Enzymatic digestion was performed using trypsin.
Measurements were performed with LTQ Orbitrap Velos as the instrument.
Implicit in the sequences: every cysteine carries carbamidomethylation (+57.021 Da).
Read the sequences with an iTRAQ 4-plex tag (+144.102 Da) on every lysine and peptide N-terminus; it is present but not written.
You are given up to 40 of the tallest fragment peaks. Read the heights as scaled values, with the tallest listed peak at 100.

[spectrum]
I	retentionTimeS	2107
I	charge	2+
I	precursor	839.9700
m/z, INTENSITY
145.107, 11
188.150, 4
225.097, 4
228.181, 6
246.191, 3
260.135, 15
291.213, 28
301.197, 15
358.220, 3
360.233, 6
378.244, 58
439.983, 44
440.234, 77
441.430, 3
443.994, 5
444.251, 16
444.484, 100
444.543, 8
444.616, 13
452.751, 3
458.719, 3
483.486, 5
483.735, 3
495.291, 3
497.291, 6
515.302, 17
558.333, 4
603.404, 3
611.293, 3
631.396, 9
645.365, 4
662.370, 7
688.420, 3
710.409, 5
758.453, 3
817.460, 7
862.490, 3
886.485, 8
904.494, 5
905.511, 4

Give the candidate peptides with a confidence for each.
{"DVKGESLFHSK": "99%"}

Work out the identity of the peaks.
y2+: 378.244
y1+: 291.213
y3+: 515.302
b1+: 260.135
cleaved tag: 145.107
b3+: 631.396
b6-H2O+: 886.485
b5+: 817.460
y4+: 662.370
y3-H2O+: 497.291
y2-H2O+: 360.233
b6+: 904.494
y10++: 710.409
b6+ isotope: 905.511
internal-VKGE: 558.333
y6+: 862.490
b6++: 452.751
a3+: 603.404
b4+: 688.420

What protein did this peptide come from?
Epithelial cell adhesion molecule (EPCAM, P16422), residues 219 to 229.